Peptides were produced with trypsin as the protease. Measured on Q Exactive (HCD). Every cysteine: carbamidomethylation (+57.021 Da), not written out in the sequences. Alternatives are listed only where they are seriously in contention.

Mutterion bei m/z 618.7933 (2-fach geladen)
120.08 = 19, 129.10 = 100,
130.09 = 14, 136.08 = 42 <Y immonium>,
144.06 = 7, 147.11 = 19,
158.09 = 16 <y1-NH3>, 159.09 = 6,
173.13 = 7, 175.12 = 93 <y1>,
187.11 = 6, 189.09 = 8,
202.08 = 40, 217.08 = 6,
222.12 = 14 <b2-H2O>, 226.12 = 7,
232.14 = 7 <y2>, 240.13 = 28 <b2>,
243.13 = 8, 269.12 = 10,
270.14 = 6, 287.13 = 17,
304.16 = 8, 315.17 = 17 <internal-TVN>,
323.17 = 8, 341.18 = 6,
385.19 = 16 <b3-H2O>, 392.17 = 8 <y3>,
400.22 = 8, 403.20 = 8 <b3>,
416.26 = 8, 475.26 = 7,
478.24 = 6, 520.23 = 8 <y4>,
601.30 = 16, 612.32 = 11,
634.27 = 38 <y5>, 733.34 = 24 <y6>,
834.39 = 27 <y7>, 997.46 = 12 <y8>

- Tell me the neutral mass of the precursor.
  Neutral mass: 1235.572 Da; formula: (m/z − 1.00728) × 2.

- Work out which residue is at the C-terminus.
  R = arginine.

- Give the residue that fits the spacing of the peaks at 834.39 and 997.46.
  The gap is 163.07, which matches tyrosine (Y), residue mass 163.06.

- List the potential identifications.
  {"(-17.03)-QKYTVNQCGR": 0.99}